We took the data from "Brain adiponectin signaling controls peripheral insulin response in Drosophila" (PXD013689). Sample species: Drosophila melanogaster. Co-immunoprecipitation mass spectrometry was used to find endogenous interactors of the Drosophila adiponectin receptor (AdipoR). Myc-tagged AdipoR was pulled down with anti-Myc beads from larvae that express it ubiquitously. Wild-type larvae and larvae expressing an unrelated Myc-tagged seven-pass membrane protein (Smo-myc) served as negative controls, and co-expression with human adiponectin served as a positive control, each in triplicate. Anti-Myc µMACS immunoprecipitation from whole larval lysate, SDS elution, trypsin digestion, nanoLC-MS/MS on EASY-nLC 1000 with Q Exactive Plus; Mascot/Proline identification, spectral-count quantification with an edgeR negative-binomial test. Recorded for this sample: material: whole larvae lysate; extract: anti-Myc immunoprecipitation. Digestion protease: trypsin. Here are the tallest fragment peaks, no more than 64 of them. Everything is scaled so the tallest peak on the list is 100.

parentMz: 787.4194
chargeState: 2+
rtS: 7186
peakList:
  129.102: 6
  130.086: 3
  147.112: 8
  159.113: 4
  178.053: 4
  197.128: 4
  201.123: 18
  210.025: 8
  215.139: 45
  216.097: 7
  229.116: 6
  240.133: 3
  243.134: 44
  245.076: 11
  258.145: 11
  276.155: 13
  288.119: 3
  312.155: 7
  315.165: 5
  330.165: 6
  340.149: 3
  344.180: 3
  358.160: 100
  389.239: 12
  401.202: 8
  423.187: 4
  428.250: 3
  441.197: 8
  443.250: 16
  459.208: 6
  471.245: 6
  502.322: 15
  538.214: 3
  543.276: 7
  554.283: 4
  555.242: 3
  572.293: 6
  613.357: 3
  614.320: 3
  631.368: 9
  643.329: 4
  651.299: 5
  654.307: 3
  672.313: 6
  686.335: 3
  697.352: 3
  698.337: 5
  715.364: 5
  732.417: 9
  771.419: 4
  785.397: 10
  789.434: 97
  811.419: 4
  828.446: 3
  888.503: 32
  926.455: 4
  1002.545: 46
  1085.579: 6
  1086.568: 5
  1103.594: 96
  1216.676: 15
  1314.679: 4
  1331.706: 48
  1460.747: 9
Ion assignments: 147.11 -> y1; 276.16 -> y2; 389.24 -> y3; 502.32 -> y4; 631.37 -> y5; 732.42 -> y6; 789.43 -> y7; 888.50 -> y8; 1002.55 -> y9; 1103.59 -> y10; 1216.68 -> y11; 1331.71 -> y12; 1460.75 -> y13; 243.13 -> b2; 358.16 -> b3; 471.25 -> b4; 572.29 -> b5; 686.34 -> b6; 785.40 -> b7; 129.10 -> y1-H2O; 130.09 -> y1-NH3; 258.15 -> y2-H2O; 613.36 -> y5-H2O; 771.42 -> y7-H2O; 1085.58 -> y10-H2O; 1086.57 -> y10-NH3; 1314.68 -> y12-NH3; 340.15 -> b3-H2O; 554.28 -> b5-H2O; 215.14 -> a2; 330.17 -> a3; 443.25 -> a4; 201.12 -> int(DI-CO); 216.10 -> int(TN); 229.12 -> int(DI); 245.08 -> int(ED); 288.12 -> int(GTE); 315.17 -> int(TNV); 344.18 -> int(TEL); 401.20 -> int(GTEL); 428.25 -> int(ITNV); 459.21 -> int(EDIT)
ID: IEDITNVGTELIEK (firm, 99%)
Theoretical neutral mass: 1572.8247 Da; Explained intensity: 88%; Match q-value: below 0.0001; Protein: Spectrin alpha chain (alpha-Spec, P13395); Protein positions: 631-644; Order not shown by the fragments: none